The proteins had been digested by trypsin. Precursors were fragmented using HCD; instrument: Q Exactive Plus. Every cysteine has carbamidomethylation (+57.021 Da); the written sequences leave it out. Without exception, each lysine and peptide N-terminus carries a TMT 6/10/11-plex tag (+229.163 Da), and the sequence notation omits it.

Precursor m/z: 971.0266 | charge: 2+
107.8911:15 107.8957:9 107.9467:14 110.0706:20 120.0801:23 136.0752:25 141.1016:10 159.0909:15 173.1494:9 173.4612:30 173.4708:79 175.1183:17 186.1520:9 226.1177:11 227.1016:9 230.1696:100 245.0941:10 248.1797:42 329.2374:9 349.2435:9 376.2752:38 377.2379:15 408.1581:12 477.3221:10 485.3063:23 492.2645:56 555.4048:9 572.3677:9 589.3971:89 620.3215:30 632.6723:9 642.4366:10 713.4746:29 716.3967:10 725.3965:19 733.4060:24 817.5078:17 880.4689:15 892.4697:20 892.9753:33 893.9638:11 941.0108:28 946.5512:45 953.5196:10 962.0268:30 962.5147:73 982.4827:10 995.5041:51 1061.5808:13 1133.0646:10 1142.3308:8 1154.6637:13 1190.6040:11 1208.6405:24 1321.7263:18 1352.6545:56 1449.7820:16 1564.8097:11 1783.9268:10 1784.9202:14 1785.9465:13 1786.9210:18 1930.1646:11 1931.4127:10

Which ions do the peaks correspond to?
ion	m/z
y1 +R	175.1183
y3 +KG	589.3971
y5 +LD	817.5078
y6 +E	946.5512
y7 +D	1061.5808
y8 +F	1208.6405
y9 +L	1321.7263
y10 +Q	1449.7820
y10++	725.3965
y11 +D	1564.8097
b1 +F	377.2379
b2 +D	492.2645
b3 +Q	620.3215
b4 +L	733.4060
b5 +F	880.4689
b6 +D	995.5041
b9 +ELD	1352.6545
y3-NH3	572.3677
y10-H2O++	716.3967
a1	349.2435
parent-H2O++	962.0268
parent-NH3++	962.5147
imm F	120.0801
whole tag	230.1696

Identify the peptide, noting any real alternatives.
FDQLFDELDKGR
Probability correct: 99%

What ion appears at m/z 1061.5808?
m/z 1061.5808: y7, the last 7 residues (DELDKGR), charge 1+.

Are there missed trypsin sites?
1 skipped, after K10.